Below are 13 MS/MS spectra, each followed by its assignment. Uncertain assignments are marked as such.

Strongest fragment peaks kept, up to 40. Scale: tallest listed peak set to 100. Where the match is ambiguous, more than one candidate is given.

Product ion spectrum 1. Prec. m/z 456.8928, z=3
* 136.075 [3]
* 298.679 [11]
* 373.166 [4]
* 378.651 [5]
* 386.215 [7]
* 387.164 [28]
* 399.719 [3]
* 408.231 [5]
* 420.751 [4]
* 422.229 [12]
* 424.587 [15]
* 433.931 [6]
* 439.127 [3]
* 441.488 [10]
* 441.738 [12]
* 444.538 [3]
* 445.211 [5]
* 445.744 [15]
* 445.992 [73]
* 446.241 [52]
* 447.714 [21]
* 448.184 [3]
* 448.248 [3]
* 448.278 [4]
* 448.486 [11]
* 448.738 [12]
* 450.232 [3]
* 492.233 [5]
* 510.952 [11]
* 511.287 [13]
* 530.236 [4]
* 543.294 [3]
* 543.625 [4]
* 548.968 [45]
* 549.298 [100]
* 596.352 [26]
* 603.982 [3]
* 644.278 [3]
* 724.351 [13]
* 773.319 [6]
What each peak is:
y3: 386.215
y5: 596.352
y5^2+: 298.679
b4: 530.236
b5: 644.278
b6: 773.319
b6^2+: 387.164
b8^2+: 492.233
b6-17^2+: 378.651
imm(Y): 136.075
Sequences that fit:
1) HTYQNEPLPNR | strong
PTMs: none
Formula: C59H89N19O19
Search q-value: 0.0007
Observed mass: 1367.657 Da

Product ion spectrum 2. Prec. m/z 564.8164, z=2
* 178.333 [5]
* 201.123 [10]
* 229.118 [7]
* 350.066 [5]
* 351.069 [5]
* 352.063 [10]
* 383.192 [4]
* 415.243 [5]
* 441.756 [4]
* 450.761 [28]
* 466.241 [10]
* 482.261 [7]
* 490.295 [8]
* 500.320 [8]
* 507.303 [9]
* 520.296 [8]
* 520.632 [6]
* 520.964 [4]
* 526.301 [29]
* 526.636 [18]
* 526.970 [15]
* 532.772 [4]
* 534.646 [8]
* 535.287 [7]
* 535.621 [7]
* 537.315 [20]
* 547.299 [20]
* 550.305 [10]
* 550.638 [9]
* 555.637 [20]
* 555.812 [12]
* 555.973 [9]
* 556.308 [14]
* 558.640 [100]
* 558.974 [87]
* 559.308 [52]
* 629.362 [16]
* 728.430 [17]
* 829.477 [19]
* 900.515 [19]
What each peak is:
y4: 500.320
y5: 629.362
y6: 728.430
y7: 829.477
y7^2+: 415.243
y8: 900.515
y8^2+: 450.761
y9^2+: 507.303
b2: 229.118
y8-18^2+: 441.756
b4-18: 383.192
b5-18: 482.261
a2: 201.123
parent-18^2+: 555.812
parent-17^2+: 556.308
Sequences that fit:
1) DIATVEQKPK | very strong
PTMs: none
Formula: C49H85N13O17
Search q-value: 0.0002
Protein match: Translation initiation factor IF-3 (infC, P65139)
Observed mass: 1127.618 Da

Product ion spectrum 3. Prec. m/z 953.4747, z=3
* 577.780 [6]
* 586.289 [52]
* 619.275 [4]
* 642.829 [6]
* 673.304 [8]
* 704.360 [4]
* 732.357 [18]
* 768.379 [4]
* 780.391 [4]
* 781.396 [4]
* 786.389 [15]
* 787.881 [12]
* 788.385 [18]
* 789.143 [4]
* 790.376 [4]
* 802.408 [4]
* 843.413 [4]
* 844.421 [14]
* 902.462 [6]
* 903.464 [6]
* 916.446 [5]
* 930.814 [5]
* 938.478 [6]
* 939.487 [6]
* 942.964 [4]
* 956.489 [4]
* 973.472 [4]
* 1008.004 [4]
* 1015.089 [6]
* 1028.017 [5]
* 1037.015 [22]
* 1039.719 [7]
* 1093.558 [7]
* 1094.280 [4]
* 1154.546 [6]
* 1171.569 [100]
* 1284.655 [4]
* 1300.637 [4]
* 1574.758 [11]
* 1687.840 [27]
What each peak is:
y8: 802.408
y9: 916.446
y10: 973.472
y12: 1171.569
y12^2+: 586.289
y13: 1284.655
y13^2+: 642.829
y15^2+: 780.391
y20^2+: 1037.015
y21^2+: 1093.558
b6: 673.304
b7: 786.389
b8: 843.413
b9: 956.489
b14: 1574.758
b15: 1687.840
y12-17: 1154.546
y12-17^2+: 577.780
y18-18^2+: 942.964
y20-18^2+: 1028.017
b7-18: 768.379
b9-18: 938.478
b9-18 isotope: 939.487
Sequences that fit:
1) DTLEDVLGIDDIQFIPTGNGDVIDGAR | strong
PTMs: none
Formula: C123H196N32O46
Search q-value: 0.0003
Protein match: Arginine deiminase (arcA, P63553)
Observed mass: 2857.402 Da

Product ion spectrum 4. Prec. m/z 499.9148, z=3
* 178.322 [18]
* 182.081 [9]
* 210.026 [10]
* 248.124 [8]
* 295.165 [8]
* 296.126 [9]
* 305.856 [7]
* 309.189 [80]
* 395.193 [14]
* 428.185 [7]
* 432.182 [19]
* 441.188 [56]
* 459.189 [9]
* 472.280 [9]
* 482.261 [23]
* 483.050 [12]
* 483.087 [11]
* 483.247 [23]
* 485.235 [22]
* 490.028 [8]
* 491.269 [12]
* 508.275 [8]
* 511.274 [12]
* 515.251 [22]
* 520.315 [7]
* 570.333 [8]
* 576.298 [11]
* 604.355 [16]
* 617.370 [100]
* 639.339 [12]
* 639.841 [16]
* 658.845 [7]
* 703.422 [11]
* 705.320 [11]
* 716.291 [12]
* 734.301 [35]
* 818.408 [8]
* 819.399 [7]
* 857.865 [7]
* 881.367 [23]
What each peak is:
y4: 520.315
y5: 617.370
y5^2+: 309.189
y9^2+: 511.274
b7: 734.301
b8: 881.367
b4-18: 459.189
b7-18: 716.291
Sequences that fit:
1) EFAEEAGFPLM(ox)IK | strong
PTMs: oxidation on M11
Formula: C69H104N14O21S
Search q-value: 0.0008
Protein match: Pyruvate carboxylase (pycA, A0A0H3JRU9)
Observed mass: 1496.723 Da

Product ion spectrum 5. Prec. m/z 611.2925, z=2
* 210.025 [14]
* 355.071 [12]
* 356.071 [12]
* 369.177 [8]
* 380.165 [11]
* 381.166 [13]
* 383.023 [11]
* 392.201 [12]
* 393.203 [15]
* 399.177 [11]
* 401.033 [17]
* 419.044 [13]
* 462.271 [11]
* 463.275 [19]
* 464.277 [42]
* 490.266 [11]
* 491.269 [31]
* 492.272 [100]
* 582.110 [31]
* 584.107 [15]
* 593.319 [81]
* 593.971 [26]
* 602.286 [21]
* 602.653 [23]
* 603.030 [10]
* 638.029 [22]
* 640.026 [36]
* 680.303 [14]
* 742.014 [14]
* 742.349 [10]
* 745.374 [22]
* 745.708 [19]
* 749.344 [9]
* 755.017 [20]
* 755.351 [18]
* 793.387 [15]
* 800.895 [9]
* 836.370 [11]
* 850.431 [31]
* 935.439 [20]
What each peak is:
y6: 680.303
y7: 793.387
parent-18^2+: 602.286
Sequences that fit:
1) VDDVIM(ox)TAGER | weak
Observed mass: 1220.570 Da

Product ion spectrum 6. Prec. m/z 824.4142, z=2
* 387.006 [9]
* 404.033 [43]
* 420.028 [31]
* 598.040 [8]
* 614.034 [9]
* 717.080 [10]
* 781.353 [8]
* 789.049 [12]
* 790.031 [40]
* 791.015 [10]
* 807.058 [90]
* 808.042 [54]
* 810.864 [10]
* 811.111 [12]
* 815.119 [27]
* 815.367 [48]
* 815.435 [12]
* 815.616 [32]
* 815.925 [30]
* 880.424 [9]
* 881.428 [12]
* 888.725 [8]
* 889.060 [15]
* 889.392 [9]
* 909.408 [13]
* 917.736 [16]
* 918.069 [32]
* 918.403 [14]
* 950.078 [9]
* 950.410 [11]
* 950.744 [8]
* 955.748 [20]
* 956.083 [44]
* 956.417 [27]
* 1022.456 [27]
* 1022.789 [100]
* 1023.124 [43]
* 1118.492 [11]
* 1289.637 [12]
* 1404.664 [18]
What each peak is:
b12: 1289.637
b13: 1404.664
Sequences that fit:
1) SLTEENFGLNAIDPK | weak
Observed mass: 1646.814 Da

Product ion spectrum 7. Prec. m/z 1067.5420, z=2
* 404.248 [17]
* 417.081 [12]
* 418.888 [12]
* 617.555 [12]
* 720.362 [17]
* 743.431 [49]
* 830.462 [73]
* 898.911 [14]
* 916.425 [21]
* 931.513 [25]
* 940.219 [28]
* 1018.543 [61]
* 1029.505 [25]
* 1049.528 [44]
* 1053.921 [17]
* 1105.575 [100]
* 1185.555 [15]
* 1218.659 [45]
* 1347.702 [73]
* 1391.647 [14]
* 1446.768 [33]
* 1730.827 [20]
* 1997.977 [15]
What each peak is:
y4: 404.248
y7: 743.431
y8: 830.462
y9: 931.513
y10: 1018.543
y11: 1105.575
y12: 1218.659
y13: 1347.702
y14: 1446.768
b9: 916.425
b10: 1029.505
b14: 1391.647
b17: 1730.827
b12-18: 1185.555
Sequences that fit:
1) LSTGDDVVELSSTSPEIGTVK | strong
PTMs: none
Formula: C90H152N22O37
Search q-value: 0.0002
Observed mass: 2133.069 Da

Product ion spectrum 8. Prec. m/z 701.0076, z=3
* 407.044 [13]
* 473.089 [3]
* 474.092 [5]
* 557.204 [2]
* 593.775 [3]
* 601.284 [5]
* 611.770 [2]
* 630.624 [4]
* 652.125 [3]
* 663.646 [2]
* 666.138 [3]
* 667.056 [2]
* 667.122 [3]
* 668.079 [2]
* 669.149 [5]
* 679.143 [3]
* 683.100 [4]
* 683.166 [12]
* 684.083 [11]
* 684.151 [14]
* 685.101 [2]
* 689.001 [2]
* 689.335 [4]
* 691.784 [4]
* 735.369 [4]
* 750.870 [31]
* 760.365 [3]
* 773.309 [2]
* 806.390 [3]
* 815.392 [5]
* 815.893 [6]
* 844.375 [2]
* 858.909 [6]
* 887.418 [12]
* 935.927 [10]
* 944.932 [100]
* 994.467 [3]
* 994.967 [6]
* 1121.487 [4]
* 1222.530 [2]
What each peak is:
y6: 760.365
y13^2+: 750.870
y14^2+: 815.392
y15^2+: 858.909
y16^2+: 887.418
y17^2+: 944.932
y18^2+: 994.467
b6: 601.284
y14-18^2+: 806.390
y17-18^2+: 935.927
y14^2+ isotope: 815.893
y18^2+ isotope: 994.967
Sequences that fit:
1) IVDGSEPLDNTSIHPESYK | strong
PTMs: none
Formula: C91H141N23O34
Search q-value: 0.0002
Observed mass: 2100.001 Da

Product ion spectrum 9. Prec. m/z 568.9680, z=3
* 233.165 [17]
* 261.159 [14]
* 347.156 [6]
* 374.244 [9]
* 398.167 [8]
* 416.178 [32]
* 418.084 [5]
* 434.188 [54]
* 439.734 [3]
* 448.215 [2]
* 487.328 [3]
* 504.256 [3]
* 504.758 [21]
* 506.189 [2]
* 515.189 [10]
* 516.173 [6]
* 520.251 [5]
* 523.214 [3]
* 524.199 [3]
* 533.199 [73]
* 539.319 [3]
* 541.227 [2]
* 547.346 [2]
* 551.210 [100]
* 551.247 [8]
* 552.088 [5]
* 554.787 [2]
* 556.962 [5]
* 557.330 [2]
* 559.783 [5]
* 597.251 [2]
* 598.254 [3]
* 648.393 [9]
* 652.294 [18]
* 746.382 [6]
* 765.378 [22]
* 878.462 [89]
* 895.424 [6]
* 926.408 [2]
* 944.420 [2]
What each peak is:
y5: 547.346
y6: 648.393
b8: 944.420
b8-18: 926.408
Sequences that fit:
1) ELIEQDESITSVLTK | weak
Observed mass: 1703.882 Da

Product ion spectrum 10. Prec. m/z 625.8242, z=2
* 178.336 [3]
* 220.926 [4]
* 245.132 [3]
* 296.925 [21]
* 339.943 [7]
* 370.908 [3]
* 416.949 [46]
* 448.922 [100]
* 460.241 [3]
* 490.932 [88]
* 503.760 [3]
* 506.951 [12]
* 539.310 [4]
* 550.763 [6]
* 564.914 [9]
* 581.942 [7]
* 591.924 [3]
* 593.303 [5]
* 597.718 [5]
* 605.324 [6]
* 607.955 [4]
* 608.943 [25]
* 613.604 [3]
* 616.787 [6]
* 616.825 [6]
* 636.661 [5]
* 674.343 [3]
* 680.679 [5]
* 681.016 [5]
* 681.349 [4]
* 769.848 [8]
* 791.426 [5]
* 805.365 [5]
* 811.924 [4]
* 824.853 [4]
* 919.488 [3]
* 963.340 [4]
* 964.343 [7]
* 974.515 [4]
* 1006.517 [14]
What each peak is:
y5: 605.324
y7: 791.426
y9: 919.488
y9^2+: 460.241
y10: 1006.517
y10^2+: 503.760
b2: 245.132
parent-18^2+: 616.825
Sequences that fit:
1) MISGASVTDLTR | strong
PTMs: none
Formula: C51H91N15O19S
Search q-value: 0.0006
Observed mass: 1249.634 Da

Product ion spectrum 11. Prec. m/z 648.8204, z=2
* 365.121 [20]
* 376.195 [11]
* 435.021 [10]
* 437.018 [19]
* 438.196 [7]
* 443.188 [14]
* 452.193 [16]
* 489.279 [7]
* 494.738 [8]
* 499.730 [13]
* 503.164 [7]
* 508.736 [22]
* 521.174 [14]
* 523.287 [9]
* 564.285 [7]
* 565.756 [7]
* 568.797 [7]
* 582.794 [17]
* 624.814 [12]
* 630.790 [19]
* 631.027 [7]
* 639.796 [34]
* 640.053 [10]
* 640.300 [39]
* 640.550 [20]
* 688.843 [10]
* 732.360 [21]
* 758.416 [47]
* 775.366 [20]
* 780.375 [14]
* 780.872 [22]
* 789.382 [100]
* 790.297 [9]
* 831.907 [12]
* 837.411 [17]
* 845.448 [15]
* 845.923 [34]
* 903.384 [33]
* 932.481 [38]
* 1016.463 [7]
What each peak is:
b11^2+: 582.794
parent-17^2+: 640.300
Sequences that fit:
1) AGAAHTWIENLGG | weak
Observed mass: 1295.626 Da

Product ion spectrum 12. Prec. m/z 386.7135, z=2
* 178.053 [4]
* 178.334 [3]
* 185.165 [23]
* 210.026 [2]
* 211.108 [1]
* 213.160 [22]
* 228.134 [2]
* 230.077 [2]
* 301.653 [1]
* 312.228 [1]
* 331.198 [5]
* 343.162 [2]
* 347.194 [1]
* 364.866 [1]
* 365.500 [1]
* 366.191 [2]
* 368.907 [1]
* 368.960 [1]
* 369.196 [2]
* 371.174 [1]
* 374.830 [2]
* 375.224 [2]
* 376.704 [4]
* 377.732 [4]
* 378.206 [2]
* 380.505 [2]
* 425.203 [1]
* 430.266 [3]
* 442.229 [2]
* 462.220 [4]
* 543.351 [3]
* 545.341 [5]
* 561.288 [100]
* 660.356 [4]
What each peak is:
y3: 331.198
y4: 430.266
y5: 543.351
b2: 230.077
b3: 343.162
b4: 442.229
b4-17: 425.203
Sequences that fit:
1) DNIVPSK | strong
PTMs: none
Formula: C33H57N9O12
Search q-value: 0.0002
Observed mass: 771.412 Da

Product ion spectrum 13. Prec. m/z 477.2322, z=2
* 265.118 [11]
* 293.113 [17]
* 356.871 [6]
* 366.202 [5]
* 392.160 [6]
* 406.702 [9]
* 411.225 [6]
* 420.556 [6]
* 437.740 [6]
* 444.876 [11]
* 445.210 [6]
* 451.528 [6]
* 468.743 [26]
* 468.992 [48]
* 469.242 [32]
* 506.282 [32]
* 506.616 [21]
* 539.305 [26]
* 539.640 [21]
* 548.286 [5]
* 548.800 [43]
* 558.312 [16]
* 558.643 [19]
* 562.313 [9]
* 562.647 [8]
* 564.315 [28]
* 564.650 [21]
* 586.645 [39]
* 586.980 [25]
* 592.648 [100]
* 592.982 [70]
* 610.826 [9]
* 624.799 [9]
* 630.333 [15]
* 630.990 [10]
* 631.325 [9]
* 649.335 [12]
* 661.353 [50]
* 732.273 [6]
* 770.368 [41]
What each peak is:
y6: 661.353
b2: 293.113
a2: 265.118
Sequences that fit:
1) YEDVQTAK | weak
Observed mass: 952.450 Da

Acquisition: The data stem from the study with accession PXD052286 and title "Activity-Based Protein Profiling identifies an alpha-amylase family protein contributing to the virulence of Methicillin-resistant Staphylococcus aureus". Source species: Staphylococcus aureus. Recorded for this sample: strain: USA300 JE2; material: cells; medium: tryptic soy agar with 100 mM MgCl2; time: 24 h growth; extract: streptavidin enrichment of probe-labelled proteins. Protease: trypsin. MS2 spectra: CID, acquired on LTQ Orbitrap.